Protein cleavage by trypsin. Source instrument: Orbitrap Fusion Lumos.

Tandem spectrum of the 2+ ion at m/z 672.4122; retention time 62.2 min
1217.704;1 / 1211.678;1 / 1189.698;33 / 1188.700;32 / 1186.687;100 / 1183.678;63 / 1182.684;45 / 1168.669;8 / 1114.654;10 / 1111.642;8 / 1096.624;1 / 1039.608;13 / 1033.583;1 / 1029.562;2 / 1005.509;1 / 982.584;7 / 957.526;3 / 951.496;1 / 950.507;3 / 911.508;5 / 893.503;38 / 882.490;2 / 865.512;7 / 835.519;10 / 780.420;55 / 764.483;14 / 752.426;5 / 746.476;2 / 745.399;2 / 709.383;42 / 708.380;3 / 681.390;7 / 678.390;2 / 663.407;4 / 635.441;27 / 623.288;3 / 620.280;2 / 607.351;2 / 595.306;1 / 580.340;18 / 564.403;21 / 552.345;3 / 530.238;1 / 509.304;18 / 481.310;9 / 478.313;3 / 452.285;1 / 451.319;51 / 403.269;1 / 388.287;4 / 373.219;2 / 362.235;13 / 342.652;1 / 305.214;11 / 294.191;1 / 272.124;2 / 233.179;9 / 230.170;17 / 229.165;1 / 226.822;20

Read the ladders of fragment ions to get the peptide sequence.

The precursor appears at m/z 672.4122 with charge 2+; its neutral mass is 1342.810 Da.

y ladder as read from the C-terminus, with water plus a proton (19.018) as the base:
y1 451.319: +432.301 = K(+304.21)
y2 564.403: +113.084 = L/I
y3 635.441: +71.038 = A
y4 764.483: +129.042 = E
y5 835.519: +71.036 = A
y6 982.584: +147.065 = F
Final y -> MH+: 361.23 = G with the terminal +304.21

b ions read from the N-terminal end; the starting point is a proton (1.007):
b1 362.235: +361.228 = G with the terminal +304.21
b2 509.304: +147.069 = F
b3 580.340: +71.036 = A
b4 709.383: +129.043 = E
b5 780.420: +71.037 = A
b6 893.503: +113.083 = L/I
Taking water and the last b ion from MH+ leaves 432.30 = K(+304.21)

So the match is (+304.21)-GFAEAIK(+304.21), and its mass works out to 1342.811 Da. Note that the steps do not separate L from I.

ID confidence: almost certain, 99%
Fragment matches:
- 451.32: y1
- 564.40: y2
- 635.44: y3
- 764.48: y4
- 835.52: y5
- 982.58: y6
- 362.24: b1
- 509.30: b2
- 580.34: b3
- 709.38: b4
- 780.42: b5
- 893.50: b6
- 746.48: y4-H2O
- 481.31: a2
- 552.35: a3
- 681.39: a4
- 752.43: a5
- 865.51: a6
- 663.41: precursor-H2O(2+)
- 272.12: int(AEA)
- 305.21: whole tag